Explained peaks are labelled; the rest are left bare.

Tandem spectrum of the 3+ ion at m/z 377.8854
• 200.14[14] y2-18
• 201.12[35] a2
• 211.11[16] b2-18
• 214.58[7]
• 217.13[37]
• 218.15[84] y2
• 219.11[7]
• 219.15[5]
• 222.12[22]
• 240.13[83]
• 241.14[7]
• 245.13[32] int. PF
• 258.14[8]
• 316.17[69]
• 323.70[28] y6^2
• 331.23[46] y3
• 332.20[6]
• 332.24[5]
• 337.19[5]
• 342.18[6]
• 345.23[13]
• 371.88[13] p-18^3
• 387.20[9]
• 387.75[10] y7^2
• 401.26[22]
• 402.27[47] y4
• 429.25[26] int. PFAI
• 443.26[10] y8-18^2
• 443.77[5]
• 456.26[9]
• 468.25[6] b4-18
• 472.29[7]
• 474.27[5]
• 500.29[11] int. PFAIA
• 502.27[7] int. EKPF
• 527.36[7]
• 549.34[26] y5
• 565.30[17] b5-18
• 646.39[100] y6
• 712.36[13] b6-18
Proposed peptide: EVEKPFAIAK
Estimated confidence: very high
Mods: none | Intensity explained: 61% | Bond coverage: 6 of 9 | Protein: Peptidyl-prolyl cis-trans isomerase B (Ppib, P24368) | Protein positions: 206-215 | Species: Rattus norvegicus | Measured neutral mass: 1130.634 Da

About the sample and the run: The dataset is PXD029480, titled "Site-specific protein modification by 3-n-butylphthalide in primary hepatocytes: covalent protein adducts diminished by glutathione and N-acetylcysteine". Species sampled: Rattus norvegicus. The study compares the hepatotoxicity of 3-n-butylphthalide and its major metabolites in primary human and rat hepatocytes, and maps covalent protein adducts formed by the reactive metabolite 3-OH-NBP. It also tests whether glutathione or N-acetylcysteine reduces these adducts. The single deposited run appears to be a control sample from rat hepatocytes. The peptides result from digestion with trypsin. Acquisition instrument: Q Exactive HF-X.